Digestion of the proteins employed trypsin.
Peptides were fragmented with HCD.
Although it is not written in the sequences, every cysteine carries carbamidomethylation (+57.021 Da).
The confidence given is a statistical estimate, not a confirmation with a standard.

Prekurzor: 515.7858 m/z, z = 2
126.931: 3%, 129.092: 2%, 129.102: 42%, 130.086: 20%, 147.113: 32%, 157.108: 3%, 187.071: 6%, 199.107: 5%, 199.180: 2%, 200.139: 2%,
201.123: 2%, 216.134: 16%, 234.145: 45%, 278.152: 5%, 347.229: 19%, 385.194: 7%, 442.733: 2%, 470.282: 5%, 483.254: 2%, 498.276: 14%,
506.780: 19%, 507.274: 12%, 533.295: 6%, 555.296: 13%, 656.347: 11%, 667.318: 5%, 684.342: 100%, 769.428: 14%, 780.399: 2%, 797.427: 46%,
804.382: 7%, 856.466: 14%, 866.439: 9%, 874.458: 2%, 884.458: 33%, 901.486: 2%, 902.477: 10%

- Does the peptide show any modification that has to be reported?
  Nope.

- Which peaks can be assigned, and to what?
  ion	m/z
y1	147.113
y2	234.145
y3	347.229
y5	533.295
y8	874.458
b3	385.194
b4	498.276
b5	555.296
b5(2+)	278.152
b6	684.342
b7	797.427
b8	884.458
b8(2+)	442.733
y1-H2O	129.102
y1-NH3	130.086
y2-H2O	216.134
b6-NH3	667.318
b7-NH3	780.399
b8-H2O	866.439
a4	470.282
a6	656.347
a7	769.428
a8	856.466
parent-H2O(2+)	506.780
parent-NH3(2+)	507.274
int(GE)	187.071
int(LS)	201.123

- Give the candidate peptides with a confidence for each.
  RNNIGELSK
How sure: confident, 99%

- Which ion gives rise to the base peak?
  You are looking at b6 at m/z 684.342, which corresponds to the first 6 residues (RNNIGE), charge 1+.